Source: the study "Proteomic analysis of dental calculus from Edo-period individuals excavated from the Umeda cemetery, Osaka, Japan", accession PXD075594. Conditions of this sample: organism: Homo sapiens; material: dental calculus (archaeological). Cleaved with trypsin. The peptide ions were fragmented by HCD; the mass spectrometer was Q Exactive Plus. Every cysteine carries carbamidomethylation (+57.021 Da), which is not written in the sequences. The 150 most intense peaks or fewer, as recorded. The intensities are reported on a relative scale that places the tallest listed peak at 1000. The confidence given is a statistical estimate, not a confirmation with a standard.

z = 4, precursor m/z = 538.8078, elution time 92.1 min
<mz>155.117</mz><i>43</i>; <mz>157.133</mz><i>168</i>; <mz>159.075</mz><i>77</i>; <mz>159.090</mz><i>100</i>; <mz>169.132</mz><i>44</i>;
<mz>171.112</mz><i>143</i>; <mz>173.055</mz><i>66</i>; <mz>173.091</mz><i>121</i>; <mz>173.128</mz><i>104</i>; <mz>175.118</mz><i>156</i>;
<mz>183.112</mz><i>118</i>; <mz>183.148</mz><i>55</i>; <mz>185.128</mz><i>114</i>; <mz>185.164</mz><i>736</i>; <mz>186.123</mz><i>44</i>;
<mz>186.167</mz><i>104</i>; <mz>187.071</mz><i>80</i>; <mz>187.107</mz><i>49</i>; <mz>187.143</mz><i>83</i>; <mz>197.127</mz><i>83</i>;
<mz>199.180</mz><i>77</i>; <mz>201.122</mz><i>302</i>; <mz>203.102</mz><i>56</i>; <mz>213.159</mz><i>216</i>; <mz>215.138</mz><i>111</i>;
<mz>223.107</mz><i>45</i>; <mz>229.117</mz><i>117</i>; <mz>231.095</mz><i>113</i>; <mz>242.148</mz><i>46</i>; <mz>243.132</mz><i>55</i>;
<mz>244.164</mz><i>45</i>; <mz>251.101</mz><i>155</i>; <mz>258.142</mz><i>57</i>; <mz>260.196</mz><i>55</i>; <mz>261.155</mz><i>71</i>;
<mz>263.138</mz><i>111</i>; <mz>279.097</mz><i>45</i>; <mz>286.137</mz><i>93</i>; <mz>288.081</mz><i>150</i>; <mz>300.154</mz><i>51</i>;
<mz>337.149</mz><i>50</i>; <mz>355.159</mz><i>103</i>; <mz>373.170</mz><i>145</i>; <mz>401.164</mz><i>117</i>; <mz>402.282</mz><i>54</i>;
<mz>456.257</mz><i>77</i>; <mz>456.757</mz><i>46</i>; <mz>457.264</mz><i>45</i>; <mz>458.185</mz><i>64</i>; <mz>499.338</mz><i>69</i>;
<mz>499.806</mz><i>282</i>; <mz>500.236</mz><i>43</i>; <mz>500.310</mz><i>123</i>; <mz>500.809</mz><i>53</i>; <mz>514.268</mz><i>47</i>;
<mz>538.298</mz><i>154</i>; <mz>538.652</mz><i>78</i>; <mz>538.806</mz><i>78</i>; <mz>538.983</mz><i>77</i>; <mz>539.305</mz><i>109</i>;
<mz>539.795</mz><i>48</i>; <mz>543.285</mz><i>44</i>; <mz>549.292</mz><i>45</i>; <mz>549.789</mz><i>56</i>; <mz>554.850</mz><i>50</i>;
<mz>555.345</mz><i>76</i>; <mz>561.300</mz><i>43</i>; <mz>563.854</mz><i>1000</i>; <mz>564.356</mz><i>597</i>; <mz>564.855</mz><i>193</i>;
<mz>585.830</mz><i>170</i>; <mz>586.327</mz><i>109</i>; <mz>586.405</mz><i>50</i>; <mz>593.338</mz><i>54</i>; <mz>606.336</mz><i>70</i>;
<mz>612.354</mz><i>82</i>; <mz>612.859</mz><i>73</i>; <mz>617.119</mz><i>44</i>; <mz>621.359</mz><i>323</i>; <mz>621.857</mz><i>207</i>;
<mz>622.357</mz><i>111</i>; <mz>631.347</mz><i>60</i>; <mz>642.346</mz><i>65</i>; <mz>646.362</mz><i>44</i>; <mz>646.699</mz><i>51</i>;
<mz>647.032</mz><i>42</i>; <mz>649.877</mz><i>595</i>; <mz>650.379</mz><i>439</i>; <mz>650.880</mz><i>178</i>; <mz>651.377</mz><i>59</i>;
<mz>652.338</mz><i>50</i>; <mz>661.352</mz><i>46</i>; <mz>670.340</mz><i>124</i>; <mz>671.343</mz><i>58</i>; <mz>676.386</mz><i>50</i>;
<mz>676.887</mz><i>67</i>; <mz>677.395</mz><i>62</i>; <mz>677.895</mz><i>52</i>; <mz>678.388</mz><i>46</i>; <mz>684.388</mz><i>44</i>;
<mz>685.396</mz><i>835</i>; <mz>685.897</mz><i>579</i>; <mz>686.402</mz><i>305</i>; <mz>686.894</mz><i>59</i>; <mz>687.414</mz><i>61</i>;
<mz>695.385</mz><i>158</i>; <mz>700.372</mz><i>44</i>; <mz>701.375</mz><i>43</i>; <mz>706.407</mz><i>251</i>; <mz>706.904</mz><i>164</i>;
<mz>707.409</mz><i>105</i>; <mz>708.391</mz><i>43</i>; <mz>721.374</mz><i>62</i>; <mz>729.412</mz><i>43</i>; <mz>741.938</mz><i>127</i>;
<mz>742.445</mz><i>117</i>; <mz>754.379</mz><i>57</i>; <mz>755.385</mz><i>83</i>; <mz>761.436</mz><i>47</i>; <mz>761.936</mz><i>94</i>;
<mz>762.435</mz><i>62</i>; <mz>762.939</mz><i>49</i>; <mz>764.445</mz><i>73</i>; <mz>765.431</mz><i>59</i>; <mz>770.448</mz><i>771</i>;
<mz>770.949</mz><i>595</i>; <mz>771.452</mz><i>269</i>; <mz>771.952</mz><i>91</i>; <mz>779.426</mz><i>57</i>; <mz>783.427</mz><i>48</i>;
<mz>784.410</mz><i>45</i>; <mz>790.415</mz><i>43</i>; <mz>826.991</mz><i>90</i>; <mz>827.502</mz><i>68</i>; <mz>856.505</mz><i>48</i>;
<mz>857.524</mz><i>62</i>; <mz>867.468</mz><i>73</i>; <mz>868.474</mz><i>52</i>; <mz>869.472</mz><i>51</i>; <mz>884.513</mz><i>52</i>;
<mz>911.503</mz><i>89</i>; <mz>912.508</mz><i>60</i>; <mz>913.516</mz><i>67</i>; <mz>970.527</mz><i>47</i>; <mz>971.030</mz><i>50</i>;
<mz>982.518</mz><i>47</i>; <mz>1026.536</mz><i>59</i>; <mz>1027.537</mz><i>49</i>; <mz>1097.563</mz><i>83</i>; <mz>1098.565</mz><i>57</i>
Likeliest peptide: VLDGDLGLAGDERVGVAIVRK
Posterior probability: 99%
Other contenders: none
Modified residues: none
Formula: C93H162N28O30
Calculated monoisotopic mass: 2151.2012 Da
Matched intensity: 62%
Order not fixed by the main ion series: V1-L2, D3-G4, R13-V16, A17-I18, V19-K21
Peak annotations:
402.282	y3 +VRK
586.405	y5 +AI
499.338	y9(2+)
563.854	y10(2+) +E
621.359	y11(2+) +D
649.877	y12(2+) +G
685.396	y13(2+) +A
741.938	y14(2+) +L
770.448	y15(2+) +G
826.991	y16(2+) +L
884.513	y17(2+) +D
970.527	y19(2+) +DG
213.159	b2 +VL
500.236	b5 +DGD
670.340	b7 +LG
783.427	b8 +L
554.850	y10-H2O(2+)
555.345	y10-NH3(2+)
612.354	y11-H2O(2+)
676.386	y13-H2O(2+)
676.887	y13-NH3(2+)
761.436	y15-H2O(2+)
761.936	y15-NH3(2+)
185.164	a2
642.346	a7
538.806	prec(4+)
157.133	internal-LA-CO
171.112	internal-LG
173.055	internal-DG
185.128	internal-LA
201.122	internal-LD-CO
229.117	internal-LD
242.148	internal-GLA
286.137	internal-LDG
288.081	internal-DGD
401.164	internal-LDGD
186.167	a2 isotope
564.356	y10(2+) isotope
564.855	y10(2+) 2nd isotope
612.859	y11-H2O(2+) isotope
621.857	y11(2+) isotope
622.357	y11(2+) 2nd isotope
650.379	y12(2+) isotope
650.880	y12(2+) 2nd isotope
651.377	y12(2+) 3rd isotope
671.343	b7 isotope
677.395	y13-NH3(2+) isotope
677.895	y13-NH3(2+) 2nd isotope
685.897	y13(2+) isotope
686.402	y13(2+) 2nd isotope
742.445	y14(2+) isotope
762.435	y15-NH3(2+) isotope
762.939	y15-NH3(2+) 2nd isotope
770.949	y15(2+) isotope
771.452	y15(2+) 2nd isotope
771.952	y15(2+) 3rd isotope
971.030	y19(2+) isotope